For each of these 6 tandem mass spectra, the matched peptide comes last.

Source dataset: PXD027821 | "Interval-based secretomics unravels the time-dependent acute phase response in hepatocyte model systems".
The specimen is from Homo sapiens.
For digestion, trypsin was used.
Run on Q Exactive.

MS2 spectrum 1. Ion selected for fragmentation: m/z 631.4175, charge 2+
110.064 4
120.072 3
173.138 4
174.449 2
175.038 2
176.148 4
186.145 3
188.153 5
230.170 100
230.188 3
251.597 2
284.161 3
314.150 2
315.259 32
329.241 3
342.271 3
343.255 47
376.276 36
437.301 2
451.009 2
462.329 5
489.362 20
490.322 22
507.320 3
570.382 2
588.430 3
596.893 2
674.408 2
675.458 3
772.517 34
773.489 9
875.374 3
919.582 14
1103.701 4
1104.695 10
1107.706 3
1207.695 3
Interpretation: [+229.1629]-IFPSVIK[+229.1629] - 99%
Elemental formula: C56[13C]8H106N10[15N]2O13
Share of listed intensity explained: 82%
Cleavages seen: 6 of 6
Taxon: Homo sapiens
Ions assigned: 376.276 = y1, 489.362 = y2, 588.430 = y3, 675.458 = y4, 772.517 = y5, 919.582 = y6, 343.255 = b1, 490.322 = b2, 674.408 = b4, 773.489 = b5, 315.259 = a1, 462.329 = a2, 284.161 = internal PSV, 230.170 = whole tag

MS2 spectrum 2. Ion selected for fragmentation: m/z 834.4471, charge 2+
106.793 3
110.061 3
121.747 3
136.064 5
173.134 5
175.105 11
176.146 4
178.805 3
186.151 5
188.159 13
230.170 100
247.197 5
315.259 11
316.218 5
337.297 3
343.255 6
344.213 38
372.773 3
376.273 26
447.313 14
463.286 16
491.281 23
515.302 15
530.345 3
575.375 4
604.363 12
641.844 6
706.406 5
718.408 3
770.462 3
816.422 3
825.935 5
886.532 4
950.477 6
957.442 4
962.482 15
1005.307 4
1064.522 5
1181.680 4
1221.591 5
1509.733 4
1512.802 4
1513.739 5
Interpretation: [+229.1629]-NFINDEMQAK[+229.1629] - 99%
Elemental formula: C67[13C]8H120N16[15N]2O22S
Share of listed intensity explained: 67%
Cleavages seen: 8 of 9
Taxon: Homo sapiens
Ions assigned: 376.273 = y1, 447.313 = y2, 575.375 = y3, 706.406 = y4, 950.477 = y6, 1064.522 = y7, 344.213 = b1, 491.281 = b2, 604.363 = b3, 718.408 = b4, 962.482 = b6, 1221.591 = b8, 816.422 = b5-NH3, 316.218 = a1, 463.286 = a2, 825.935 = precursor-NH3++, 230.170 = whole tag

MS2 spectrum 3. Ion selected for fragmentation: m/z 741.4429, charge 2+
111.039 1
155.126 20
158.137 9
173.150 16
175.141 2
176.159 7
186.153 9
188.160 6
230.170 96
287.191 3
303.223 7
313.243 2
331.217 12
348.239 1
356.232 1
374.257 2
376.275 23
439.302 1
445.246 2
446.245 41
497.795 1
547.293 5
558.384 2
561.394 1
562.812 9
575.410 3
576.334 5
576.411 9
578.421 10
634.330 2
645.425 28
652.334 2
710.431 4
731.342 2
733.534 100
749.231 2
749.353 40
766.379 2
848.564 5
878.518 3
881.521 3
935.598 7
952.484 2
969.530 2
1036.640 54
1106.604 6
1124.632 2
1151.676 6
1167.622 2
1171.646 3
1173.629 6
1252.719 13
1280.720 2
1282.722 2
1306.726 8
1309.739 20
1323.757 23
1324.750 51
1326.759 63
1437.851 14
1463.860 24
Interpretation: [+229.1629]-TDTSDK[+229.1629]K[+229.1629] - 99%
Elemental formula: C55[13C]12H115N12[15N]3O21
Share of listed intensity explained: 51%
Cleavages seen: 6 of 6
Taxon: Homo sapiens
Ions assigned: 376.275 = y1, 733.534 = y2, 848.564 = y3, 935.598 = y4, 1036.640 = y5, 1151.676 = y6, 576.334 = y6++, 331.217 = b1, 446.245 = b2, 547.293 = b3, 634.330 = b4, 749.353 = b5, 1106.604 = b6, 731.342 = b5-H2O, 303.223 = a1, 230.170 = whole tag

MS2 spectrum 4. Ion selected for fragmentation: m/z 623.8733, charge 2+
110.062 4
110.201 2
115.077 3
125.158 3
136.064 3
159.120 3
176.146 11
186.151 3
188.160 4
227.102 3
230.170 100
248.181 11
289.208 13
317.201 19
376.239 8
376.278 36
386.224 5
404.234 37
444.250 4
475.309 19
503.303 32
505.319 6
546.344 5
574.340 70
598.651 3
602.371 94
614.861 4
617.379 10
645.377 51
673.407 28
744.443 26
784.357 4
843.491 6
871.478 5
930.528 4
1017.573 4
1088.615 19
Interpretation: [+229.1629]-SSVAAPEK[+229.1629] - 99%
Elemental formula: C49[13C]8H97N11[15N]2O17
Share of listed intensity explained: 87%
Cleavages seen: 7 of 7
Taxon: Homo sapiens
Ions assigned: 376.278 = y1, 505.319 = y2, 602.371 = y3, 673.407 = y4, 744.443 = y5, 317.201 = b1, 404.234 = b2, 503.303 = b3, 574.340 = b4, 645.377 = b5, 871.478 = b7, 386.224 = b2-H2O, 289.208 = a1, 376.239 = a2, 475.309 = a3, 546.344 = a4, 617.379 = a5, 614.861 = precursor-H2O++, 227.102 = internal PE, 230.170 = whole tag

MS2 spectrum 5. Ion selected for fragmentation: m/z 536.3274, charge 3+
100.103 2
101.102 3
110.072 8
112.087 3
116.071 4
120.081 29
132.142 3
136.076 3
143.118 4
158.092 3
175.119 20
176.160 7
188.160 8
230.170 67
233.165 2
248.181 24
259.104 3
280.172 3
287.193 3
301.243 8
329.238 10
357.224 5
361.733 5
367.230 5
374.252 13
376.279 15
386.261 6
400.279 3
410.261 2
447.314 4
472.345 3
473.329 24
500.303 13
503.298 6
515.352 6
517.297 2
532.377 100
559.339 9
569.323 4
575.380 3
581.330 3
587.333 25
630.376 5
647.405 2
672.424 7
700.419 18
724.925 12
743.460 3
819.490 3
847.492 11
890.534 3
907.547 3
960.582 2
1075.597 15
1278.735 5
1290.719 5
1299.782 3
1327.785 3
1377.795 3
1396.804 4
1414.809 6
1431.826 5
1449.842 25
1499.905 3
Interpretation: [+229.1629]-VGNSLFLDK[+229.1629]R - 99%
Elemental formula: C67[13C]8H125N17[15N]2O19
Share of listed intensity explained: 61%
Cleavages seen: 9 of 9
Taxon: Homo sapiens
Ions assigned: 175.119 = y1, 532.377 = y2, 647.405 = y3, 907.547 = y5, 1278.735 = y9, 329.238 = b1, 386.261 = b2, 500.303 = b3, 587.333 = b4, 700.419 = b5, 847.492 = b6, 1075.597 = b8, 158.092 = y1-NH3, 515.352 = y2-NH3, 630.376 = y3-NH3, 743.460 = y4-NH3, 890.534 = y5-NH3, 569.323 = b4-H2O, 301.243 = a1, 559.339 = a4, 672.424 = a5, 819.490 = a6, 259.104 = internal GNS, 112.087 = imm(R-NH3), 120.081 = imm(F), 230.170 = whole tag

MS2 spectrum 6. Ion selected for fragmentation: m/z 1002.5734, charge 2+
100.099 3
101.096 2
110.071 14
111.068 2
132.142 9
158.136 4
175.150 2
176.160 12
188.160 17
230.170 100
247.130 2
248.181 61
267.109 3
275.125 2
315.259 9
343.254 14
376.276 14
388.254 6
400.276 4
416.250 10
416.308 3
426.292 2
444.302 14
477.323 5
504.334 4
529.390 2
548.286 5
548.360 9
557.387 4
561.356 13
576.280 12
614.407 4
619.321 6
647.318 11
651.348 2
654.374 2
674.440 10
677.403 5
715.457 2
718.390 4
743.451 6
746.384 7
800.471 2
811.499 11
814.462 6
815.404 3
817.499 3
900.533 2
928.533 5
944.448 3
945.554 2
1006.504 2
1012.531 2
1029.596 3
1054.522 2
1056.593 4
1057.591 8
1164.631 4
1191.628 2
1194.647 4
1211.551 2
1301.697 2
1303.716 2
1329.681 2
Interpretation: [+229.1629]-LTIGEGQQHHLGGAK[+229.1629] - 99%
Elemental formula: C82[13C]8H148N24[15N]2O25
Share of listed intensity explained: 48%
Cleavages seen: 13 of 14
Taxon: Homo sapiens
Ions assigned: 376.276 = y1, 504.334 = y3, 561.356 = y4, 674.440 = y5, 811.499 = y6, 343.254 = b1, 444.302 = b2, 557.387 = b3, 614.407 = b4, 743.451 = b5, 800.471 = b6, 928.533 = b7, 1056.593 = b8, 426.292 = b2-H2O, 315.259 = a1, 416.308 = a2, 529.390 = a3, 715.457 = a5, 900.533 = a7, 110.071 = imm(H), 230.170 = whole tag